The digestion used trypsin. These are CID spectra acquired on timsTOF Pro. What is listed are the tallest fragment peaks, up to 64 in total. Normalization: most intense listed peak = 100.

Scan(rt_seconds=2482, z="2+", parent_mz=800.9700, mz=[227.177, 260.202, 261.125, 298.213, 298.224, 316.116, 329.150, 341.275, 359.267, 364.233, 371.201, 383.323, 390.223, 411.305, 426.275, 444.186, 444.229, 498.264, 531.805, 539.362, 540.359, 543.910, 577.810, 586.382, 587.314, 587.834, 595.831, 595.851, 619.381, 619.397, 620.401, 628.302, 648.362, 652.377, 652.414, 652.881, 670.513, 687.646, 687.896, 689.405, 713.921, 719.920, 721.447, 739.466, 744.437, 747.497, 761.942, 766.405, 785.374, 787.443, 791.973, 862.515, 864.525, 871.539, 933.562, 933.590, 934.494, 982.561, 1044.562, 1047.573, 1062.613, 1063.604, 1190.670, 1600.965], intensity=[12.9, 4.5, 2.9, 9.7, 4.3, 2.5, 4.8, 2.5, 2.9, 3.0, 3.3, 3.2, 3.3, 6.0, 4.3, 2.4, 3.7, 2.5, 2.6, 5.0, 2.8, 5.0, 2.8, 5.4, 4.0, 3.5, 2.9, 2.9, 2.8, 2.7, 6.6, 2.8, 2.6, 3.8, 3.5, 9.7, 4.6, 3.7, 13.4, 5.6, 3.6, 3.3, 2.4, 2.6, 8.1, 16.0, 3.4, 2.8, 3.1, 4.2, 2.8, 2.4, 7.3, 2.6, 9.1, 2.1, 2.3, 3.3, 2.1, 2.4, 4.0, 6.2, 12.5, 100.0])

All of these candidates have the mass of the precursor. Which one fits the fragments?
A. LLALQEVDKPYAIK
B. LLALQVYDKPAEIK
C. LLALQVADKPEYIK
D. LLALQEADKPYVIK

D

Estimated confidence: 99%
Interpreted peaks: 227.177: b(2) | 260.202: y(2) | 298.213: b(3) | 316.116: int EAD | 329.150: int QEA | 359.267: y(3) | 411.305: b(4) | 426.275: int LALQ | 531.805: y(9) 2+ | 539.362: b(5) | 587.314: y(10)-NH3 2+ | 595.831: y(10) 2+ | 619.381: y(5) | 652.377: y(11) 2+ | 687.896: y(12) 2+ | 721.447: b(7)-H2O | 744.437: y(13) 2+ | 747.497: y(6) | 791.973: precursor-H2O 2+ | 862.515: y(7) | 933.562: y(8) | 982.561: b(9) | 1044.562: y(9)-H2O | 1062.613: y(9) | 1190.670: y(10)